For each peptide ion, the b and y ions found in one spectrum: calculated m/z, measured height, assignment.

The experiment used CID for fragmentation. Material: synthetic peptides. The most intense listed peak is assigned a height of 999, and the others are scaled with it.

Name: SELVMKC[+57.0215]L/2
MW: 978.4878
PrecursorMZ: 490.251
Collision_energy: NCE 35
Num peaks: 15
217.082 549 b2
276.138 80 y4++
292.133 260 y2
330.166 539 b3
382.214 140 y6++
420.228 280 y3
424.704 220 b7++
429.234 500 b4
446.735 30 y7++
551.268 999 y4
560.275 200 b5
650.336 699 y5
688.370 140 b6
763.420 769 y6
848.400 240 b7

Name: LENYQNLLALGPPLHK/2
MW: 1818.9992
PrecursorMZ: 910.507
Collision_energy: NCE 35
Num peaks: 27
284.172 30 y2
357.177 30 b3
397.256 10 y3
494.309 40 y4
520.240 60 b4
591.361 519 y5
648.383 999 y6
650.890 20 y12++
732.422 50 y13++
761.467 480 y7
762.342 120 b6
789.444 230 y14++
832.504 669 y8
837.454 70 b15++
853.965 50 y15++
875.426 140 b7
945.588 420 y9
988.510 110 b8
1058.672 180 y10
1059.547 180 b9
1172.631 500 b10
1229.652 200 b11
1300.774 120 y12
1463.837 40 y13
1536.842 30 b14
1577.880 20 y14
1673.901 40 b15

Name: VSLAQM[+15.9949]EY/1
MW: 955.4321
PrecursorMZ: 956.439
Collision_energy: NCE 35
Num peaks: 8
458.159 310 y3
499.287 120 b5
586.218 270 y4
646.323 250 b6
657.255 300 y5
770.339 490 y6
775.365 999 b7
857.371 70 y7

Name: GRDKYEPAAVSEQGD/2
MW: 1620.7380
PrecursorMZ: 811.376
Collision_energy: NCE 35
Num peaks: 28
319.125 100 y3
329.157 50 b3
448.167 10 y4
457.252 60 b4
494.746 10 b9++
535.199 180 y5
544.280 80 b10++
587.796 30 b11++
620.315 130 b5
634.268 110 y6
652.318 80 b12++
705.305 70 y7
716.347 420 b13++
744.857 270 b14++
749.358 999 b6
776.342 20 y8
782.866 10 y14++
846.410 30 b7
873.395 649 y9
917.448 250 b8
988.485 380 b9
1002.437 80 y10
1087.553 959 b10
1165.501 30 y11
1174.585 100 b11
1293.596 50 y12
1303.628 210 b12
1408.623 30 y13